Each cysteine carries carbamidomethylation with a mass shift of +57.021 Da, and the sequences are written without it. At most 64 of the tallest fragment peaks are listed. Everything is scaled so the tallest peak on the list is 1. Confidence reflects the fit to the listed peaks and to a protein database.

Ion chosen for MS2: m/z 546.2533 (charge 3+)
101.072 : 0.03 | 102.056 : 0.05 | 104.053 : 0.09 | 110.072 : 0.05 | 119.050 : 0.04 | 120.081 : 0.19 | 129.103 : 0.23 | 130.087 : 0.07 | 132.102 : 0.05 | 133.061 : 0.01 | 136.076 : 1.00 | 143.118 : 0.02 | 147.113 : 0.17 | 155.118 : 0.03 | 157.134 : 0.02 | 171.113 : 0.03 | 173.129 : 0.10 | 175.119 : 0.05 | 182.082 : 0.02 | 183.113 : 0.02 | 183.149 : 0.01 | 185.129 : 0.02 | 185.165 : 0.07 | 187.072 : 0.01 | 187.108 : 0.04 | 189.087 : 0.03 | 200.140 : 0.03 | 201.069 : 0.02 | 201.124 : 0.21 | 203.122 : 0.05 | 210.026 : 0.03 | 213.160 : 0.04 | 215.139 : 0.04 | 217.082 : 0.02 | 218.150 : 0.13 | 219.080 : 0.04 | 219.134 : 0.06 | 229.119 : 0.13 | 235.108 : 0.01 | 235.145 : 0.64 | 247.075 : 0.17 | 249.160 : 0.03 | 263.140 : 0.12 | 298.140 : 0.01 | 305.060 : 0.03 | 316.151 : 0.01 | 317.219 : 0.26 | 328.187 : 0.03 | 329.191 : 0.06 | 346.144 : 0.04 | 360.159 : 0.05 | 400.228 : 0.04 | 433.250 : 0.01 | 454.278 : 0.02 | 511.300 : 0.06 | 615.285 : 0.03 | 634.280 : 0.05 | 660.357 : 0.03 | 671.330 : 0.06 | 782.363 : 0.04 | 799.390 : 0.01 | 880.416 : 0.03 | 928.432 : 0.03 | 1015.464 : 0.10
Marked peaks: 147.113 (y1 +K) | 317.219 (y3 +GL) | 454.278 (y4 +H) | 511.300 (y5 +G) | 671.330 (y6 +C) | 799.390 (y7 +Q) | 928.432 (y8 +E) | 1015.464 (y9 +S) | 263.140 (b2 +YV) | 129.103 (y1-H2O) | 130.087 (y1-NH3) | 782.363 (y7-NH3) | 235.145 (a2) | 143.118 (int(GL-CO)) | 171.113 (int(GL)) | 173.129 (int(LS-CO)) | 183.113 (int(LS-H2O)) | 189.087 (int(SE-CO)) | 201.124 (int(LS)) | 217.082 (int(SE)) | 219.080 (int(MD-CO)) | 229.119 (int(DL)) | 247.075 (int(MD)) | 298.140 (int(DLS-H2O)) | 316.151 (int(DLS)) | 346.144 (int(VMD)) | 360.159 (int(MDL)) | 101.072 (imm. Q) | 102.056 (imm. E) | 104.053 (imm. M) | 110.072 (imm. H) | 136.076 (imm. Y)
Candidates, best first:
1. YVMDLSEQCGHGLK: 99%
PTMs: only the fixed ones | Theoretical neutral mass: 1635.7385 Da | Error: -0.3 ppm | Share of listed intensity explained: 75% | Bond coverage: 9 of 13 | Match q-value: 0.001 | Specificity: one end was not made by the enzyme | Residues whose order the peaks leave open: Y1-V2, M3-L5, G12-L13

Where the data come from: The sample under study is from Mus musculus. Protease for the digest: trypsin. The measurements were made on Q Exactive HF. Processing: isotope clusters collapsed and converted to charge 1; other peaks left as measured.